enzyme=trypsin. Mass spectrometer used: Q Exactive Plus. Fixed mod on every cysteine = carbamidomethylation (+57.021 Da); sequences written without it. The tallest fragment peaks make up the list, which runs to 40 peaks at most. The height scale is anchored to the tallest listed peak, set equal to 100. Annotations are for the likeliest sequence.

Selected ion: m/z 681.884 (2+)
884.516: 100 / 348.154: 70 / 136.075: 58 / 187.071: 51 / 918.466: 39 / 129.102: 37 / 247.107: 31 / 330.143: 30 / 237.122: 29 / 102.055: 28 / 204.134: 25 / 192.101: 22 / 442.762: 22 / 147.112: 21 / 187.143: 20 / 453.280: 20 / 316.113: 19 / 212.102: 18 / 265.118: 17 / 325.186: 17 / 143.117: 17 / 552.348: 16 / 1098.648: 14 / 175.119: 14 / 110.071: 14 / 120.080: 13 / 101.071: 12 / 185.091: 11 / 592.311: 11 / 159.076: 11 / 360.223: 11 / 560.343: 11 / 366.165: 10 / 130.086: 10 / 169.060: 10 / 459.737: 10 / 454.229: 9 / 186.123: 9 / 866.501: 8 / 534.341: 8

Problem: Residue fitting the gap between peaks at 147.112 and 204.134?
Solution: The gap equals 57.022 and corresponds to glycine (G), which has a residue mass of 57.021.

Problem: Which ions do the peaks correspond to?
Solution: y8 = 884.516; b3-H2O = 348.154; immonium Y = 136.075; int EG = 187.071; y1-H2O = 129.102; b2-H2O = 247.107; a2 = 237.122; immonium E = 102.055; y2 = 204.134; y8(2+) = 442.762; y1 = 147.112; int PNLK = 453.280; int PN = 212.102; b2 = 265.118; int LPN = 325.186; int PNLKV = 552.348; y10 = 1098.648; int EG-CO = 159.076; y5 = 560.343; b3 = 366.165; y1-NH3 = 130.086; int EG-H2O = 169.060; y2-H2O = 186.123; y8-H2O = 866.501

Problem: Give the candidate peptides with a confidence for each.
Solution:
1) YTTLPNLKVEGK (prob. 0.99)

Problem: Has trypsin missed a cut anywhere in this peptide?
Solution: 1 skipped, after K8.

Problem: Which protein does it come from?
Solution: Flavodoxin-like domain-containing protein (PTTT1_LOCUS35102, A0A8J9X989), residues 108 to 119.

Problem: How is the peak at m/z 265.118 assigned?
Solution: The peak at m/z 265.118 belongs to b2, i.e. the first 2 residues (YT), charge 1+.